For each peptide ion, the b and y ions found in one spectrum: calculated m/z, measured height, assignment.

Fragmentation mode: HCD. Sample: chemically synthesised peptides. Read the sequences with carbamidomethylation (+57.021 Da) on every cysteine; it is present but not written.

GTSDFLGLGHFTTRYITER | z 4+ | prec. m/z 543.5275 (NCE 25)
159.076 19 b2
175.119 2 y1
361.135 1 b4
405.209 1 y3
441.898 2 y10^3+
460.905 5 y11^3+
498.600 4 y12^3+
508.204 1 b5
517.607 39 y13^3+
520.280 7 y8^2+
555.302 32 y14^3+
593.814 9 y9^2+
604.325 30 y15^3+
621.288 1 b6
642.667 23 y16^3+
662.344 5 y10^2+
666.330 6 b18^3+
671.678 100 y17^3+
681.357 1 y5
690.855 25 y11^2+
747.397 8 y12^2+
775.907 50 y13^2+
827.405 1 b15^2+
832.449 14 y14^2+
905.984 3 y15^2+
963.497 1 y16^2+

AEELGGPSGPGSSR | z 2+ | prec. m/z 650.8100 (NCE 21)
175.119 3 y1
201.087 29 b2
262.151 7 y2
330.130 55 b3
349.183 3 y3
372.685 2 y8^2+
401.196 2 y9^2+
406.204 1 y4
429.707 4 y10^2+
443.214 35 b4
486.249 19 y11^2+
500.235 25 b5
503.257 18 y5
550.770 36 y12^2+
557.257 26 b6
560.279 21 y6
615.291 4 y13^2+
647.311 4 y7
654.309 1 b7
741.341 9 b8
744.363 54 y8
798.363 8 b9
801.385 51 y9
858.406 100 y10
895.416 1 b10
952.437 2 b11
971.490 23 y11
1039.469 3 b12
1100.533 8 y12
1126.501 1 b13

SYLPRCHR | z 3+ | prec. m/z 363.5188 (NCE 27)
175.119 23 y1
251.103 11 b2
363.185 80 y5^2+
364.187 16 b3
419.727 100 y6^2+
472.209 3 y3
501.259 28 y7^2+

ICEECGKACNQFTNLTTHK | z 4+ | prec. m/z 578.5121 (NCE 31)
147.113 31 y1
274.122 63 b2
284.172 35 y2
300.179 4 y5^2+
357.201 11 y6^2+
385.219 24 y3
403.165 16 b3
407.725 7 y7^2+
474.699 8 b8^2+
481.259 6 y8^2+
486.267 67 y4
532.207 17 b4
554.715 9 b9^2+
599.351 32 y5
611.736 18 b10^2+
675.765 31 b11^2+
713.394 86 y6
722.312 8 b18^3+
733.319 34 y18^3+
810.402 20 y14^2+
814.442 100 y7
890.417 18 y15^2+
954.938 15 y16^2+
961.510 31 y8

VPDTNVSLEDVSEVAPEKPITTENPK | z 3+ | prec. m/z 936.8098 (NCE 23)
197.128 9 b2
244.166 16 y2
312.155 9 b3
358.208 5 y3
413.203 7 b4
514.293 7 y9^2+
527.246 18 b5
626.314 29 b6
627.340 41 y11^2+
662.859 17 y12^2+
689.346 2 y6
712.393 10 y13^2+
713.346 3 b7
820.430 3 y15^2+
826.430 3 b8
869.965 8 y16^2+
899.483 23 y8
927.478 15 y17^2+
955.473 6 b9
992.000 20 y18^2+
1027.578 3 y9
1048.542 13 y19^2+
1070.500 8 b10
1092.057 100 y20^2+
1141.592 23 y21^2+
1169.568 3 b11
1198.613 19 y22^2+
1249.137 14 y23^2+
1253.674 38 y11
1283.132 11 b24^2+
1306.651 20 y24^2+
1324.711 9 y12
1355.177 4 y25^2+
1385.643 13 b13
1484.712 4 b14
1555.749 8 b15

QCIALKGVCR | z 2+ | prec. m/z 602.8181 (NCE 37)
175.119 26 y1
289.096 34 b2
310.171 10 y5^2+
335.150 8 y2
366.713 3 y6^2+
402.181 9 b3
402.231 7 y7^2+
434.218 8 y3
458.773 8 y8^2+
473.218 7 b4
491.239 87 y4
538.789 7 y9^2+
586.302 2 b5
619.334 77 y5
732.419 58 y6
803.456 100 y7
916.540 63 y8
1076.570 11 y9

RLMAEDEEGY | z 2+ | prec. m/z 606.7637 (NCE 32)
182.081 100 y1
239.103 69 y2
270.192 4 b2
401.233 17 b3
472.270 13 b4
601.313 34 b5
716.340 81 b6
845.382 74 b7
974.425 85 b8
1031.446 58 b9

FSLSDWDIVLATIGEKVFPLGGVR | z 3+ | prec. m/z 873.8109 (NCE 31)
175.119 61 y1
235.108 56 b2
348.192 23 b3
551.324 54 y10^2+
598.367 76 y6
722.420 30 y14^2+
745.436 72 y7
778.962 27 y15^2+
828.496 57 y16^2+
844.504 59 y8
885.038 26 y17^2+
942.551 49 y18^2+
972.599 46 y9
1035.591 49 y19^2+
1101.641 22 y10
1136.620 73 y21^2+
1158.663 100 y11
1236.678 41 y23^2+
1271.747 38 y12
1372.795 48 y13
1443.832 62 y14
1556.916 32 y15

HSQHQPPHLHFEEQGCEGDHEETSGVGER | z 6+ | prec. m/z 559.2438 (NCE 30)
175.119 17 y1
181.095 7 y3^2+
225.098 4 b2
230.629 2 y4^2+
304.162 3 y2
309.641 20 b5^2+
353.157 2 b3
361.183 100 y3
460.251 10 y4
490.216 9 b4
492.569 11 b12^3+
517.273 26 y5
531.765 3 b9^2+
535.583 18 b13^3+
550.752 16 y10^2+
578.269 19 b14^3+
597.277 8 b15^3+
600.294 9 b10^2+
604.305 4 y6
618.274 11 b5
636.776 3 y12^2+
673.829 3 b11^2+
701.297 4 y13^2+
738.350 12 b12^2+
781.313 3 y14^2+
802.871 18 b13^2+
866.901 4 b14^2+
882.699 3 b22^3+
895.411 4 b15^2+
975.427 2 b16^2+

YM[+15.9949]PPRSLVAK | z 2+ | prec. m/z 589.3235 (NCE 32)
147.113 25 y1
218.150 22 y2
311.106 27 b2
317.218 3 y3
430.302 1 y4
431.218 1 b7^2+
434.274 46 y8^2+
480.752 2 b8^2+
507.792 8 y9^2+
516.271 1 b9^2+
517.334 1 y5
673.436 2 y6
748.345 1 b6
770.488 8 y7
861.429 4 b7
867.541 100 y8
960.497 9 b8
1014.576 1 y9
1031.534 7 b9

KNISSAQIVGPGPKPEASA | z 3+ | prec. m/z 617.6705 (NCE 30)
177.087 47 y2
301.169 2 b6^2+
350.187 3 y7^2+
356.229 8 b3
365.198 22 b7^2+
421.740 9 b8^2+
427.224 33 y9^2+
443.261 2 b4
455.735 6 y10^2+
471.274 5 b9^2+
474.219 15 y5
499.785 3 b10^2+
530.293 7 b5
601.330 19 b6
602.314 3 y6
699.367 21 y7
729.389 100 b7
756.389 12 y8
802.444 6 b16^2+
837.962 13 b17^2+
842.473 76 b8
853.441 64 y9
861.955 3 y18^2+
881.478 5 b18^2+
910.463 83 y10
941.541 25 b9
998.563 15 b10
1009.531 14 y11

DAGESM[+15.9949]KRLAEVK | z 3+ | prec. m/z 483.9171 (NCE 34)
147.113 31 y1
187.071 52 b2
244.093 11 b3
246.181 49 y2
358.227 2 y6^2+
373.135 2 b4
375.224 2 y3
446.261 5 y4
460.167 1 b5
495.792 3 y8^2+
502.745 1 b9^2+
538.264 1 b10^2+
539.308 31 y9^2+
602.785 7 b11^2+
603.829 13 y10^2+
632.340 100 y11^2+
652.319 2 b12^2+
667.858 5 y12^2+
715.446 1 y6
843.541 1 y7

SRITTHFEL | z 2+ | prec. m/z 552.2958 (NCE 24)
132.102 1 y1
244.140 1 b2
261.145 3 y2
348.693 19 b6^2+
357.224 1 b3
408.213 9 y3
422.227 32 b7^2+
458.272 2 b4
486.749 100 b8^2+
545.272 3 y4
559.320 4 b5
646.320 1 y5
696.379 27 b6
747.367 1 y6
843.447 10 b7
860.451 1 y7